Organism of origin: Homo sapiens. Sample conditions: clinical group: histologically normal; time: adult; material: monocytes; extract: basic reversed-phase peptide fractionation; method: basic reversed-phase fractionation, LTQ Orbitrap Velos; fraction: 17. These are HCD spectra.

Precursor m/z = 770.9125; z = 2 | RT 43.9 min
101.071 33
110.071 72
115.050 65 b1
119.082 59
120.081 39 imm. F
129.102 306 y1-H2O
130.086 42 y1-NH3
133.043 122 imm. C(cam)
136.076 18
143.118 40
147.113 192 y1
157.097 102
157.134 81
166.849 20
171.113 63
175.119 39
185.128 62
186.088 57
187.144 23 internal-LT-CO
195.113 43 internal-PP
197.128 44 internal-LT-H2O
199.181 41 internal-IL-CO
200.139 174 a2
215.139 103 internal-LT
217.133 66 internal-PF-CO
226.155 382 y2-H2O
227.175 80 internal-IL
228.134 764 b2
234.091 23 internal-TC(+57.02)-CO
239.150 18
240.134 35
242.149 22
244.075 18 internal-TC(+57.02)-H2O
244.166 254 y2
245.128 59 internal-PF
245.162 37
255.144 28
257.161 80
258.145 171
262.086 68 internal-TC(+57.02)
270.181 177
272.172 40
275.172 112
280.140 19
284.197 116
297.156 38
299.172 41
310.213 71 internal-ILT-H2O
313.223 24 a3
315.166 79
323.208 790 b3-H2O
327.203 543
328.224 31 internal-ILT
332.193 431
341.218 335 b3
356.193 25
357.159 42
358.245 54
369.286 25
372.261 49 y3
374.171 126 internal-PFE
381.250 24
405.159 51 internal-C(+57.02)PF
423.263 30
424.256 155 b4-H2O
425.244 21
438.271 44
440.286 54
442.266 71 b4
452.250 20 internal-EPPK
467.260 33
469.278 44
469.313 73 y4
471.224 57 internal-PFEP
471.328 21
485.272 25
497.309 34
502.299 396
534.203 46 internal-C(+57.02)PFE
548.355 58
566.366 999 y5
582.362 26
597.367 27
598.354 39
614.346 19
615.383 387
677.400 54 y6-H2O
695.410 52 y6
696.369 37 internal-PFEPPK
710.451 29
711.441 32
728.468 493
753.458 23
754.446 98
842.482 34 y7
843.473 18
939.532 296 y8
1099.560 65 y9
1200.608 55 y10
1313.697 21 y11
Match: (+43.01)-AILTC(+57.02)PFEPPKPK, probability 0.99
Elemental formula: C71H113N17O19S; Explained intensity: 57%; Bond coverage: 12 of 12; Source protein: T-complex protein 1 subunit epsilon (CCT5, P48643); Protein's organism: Homo sapiens; Neutral mass: 1539.810 Da; Order taken from the database: none